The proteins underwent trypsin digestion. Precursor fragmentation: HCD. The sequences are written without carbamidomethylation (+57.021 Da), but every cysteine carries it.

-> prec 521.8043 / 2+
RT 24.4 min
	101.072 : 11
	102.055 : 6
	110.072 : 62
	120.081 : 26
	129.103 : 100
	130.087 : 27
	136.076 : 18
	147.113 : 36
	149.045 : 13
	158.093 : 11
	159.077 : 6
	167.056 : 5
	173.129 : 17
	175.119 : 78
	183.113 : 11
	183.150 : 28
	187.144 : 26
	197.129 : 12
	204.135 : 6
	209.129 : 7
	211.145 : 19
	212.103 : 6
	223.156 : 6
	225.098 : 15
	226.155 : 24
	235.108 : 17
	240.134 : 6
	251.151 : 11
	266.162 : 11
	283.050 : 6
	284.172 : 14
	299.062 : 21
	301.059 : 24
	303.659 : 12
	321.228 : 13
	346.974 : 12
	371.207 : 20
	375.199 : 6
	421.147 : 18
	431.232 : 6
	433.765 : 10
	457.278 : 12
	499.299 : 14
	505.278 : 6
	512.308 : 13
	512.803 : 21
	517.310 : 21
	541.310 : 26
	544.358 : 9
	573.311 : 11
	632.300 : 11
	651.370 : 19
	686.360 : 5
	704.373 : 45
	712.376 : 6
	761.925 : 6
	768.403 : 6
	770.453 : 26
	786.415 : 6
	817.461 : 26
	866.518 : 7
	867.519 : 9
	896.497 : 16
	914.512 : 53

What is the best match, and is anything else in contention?
KPLYGISHK
Estimated confidence: 99%

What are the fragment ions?
y1 (147.113), y2 (284.172), y3 (371.207), y5 (541.310), y6 (704.373), y7 (817.461), y8 (914.512), b2 (226.155), b8 (896.497), y1-H2O (129.103), y1-NH3 (130.087), y2-H2O (266.162), y6-H2O (686.360), b2-NH3 (209.129), b3-H2O (321.228), parent-H2O^2 (512.803), int. PLYG (431.232), imm. H (110.072), imm. Y (136.076)

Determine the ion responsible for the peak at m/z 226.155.
m/z: 226.155 | Ion: b2 | Description: the first 2 residues (KP), charge 1+

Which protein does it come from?
BEN domain-containing protein 3 (BEND3, Q5T5X7, Homo sapiens), residues 129 to 137.

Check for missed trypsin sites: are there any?
The peptide contains none.